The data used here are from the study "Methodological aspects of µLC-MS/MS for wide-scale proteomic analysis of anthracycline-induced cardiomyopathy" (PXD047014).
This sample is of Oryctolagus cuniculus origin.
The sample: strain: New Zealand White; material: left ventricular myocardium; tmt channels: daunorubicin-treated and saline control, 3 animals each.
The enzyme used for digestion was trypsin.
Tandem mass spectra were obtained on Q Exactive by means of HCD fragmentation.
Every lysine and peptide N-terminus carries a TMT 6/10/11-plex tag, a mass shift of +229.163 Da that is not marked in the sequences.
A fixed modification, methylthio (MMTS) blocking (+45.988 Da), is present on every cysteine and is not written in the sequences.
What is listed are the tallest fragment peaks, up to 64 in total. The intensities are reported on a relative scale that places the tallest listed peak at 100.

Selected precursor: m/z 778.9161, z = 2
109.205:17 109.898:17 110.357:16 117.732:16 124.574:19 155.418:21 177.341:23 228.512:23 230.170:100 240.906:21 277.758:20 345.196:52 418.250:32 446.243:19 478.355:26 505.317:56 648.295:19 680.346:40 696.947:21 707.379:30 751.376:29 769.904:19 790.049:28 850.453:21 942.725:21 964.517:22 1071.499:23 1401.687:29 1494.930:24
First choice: DTFSAVSDEK [99%]
Mods: only the fixed ones
Theoretical neutral mass: 1555.8135 Da
Matched intensity: 52%
Bond coverage: 7 of 9
From protein: Microtubule associated protein 1B (MAP1B, A0A5F9DI35)
Location: 1130-1139
Stretches of unproven order: S7-D8, E9-K10
Ions assigned:
- y2+, 505.32
- y4+, 707.38
- y7+, 964.52
- b1+, 345.20
- b2+, 446.24
- b4+, 680.35
- b5+, 751.38
- b6+, 850.45
- a2+, 418.25
- precursor-H2O++, 769.90
- intact tag, 230.17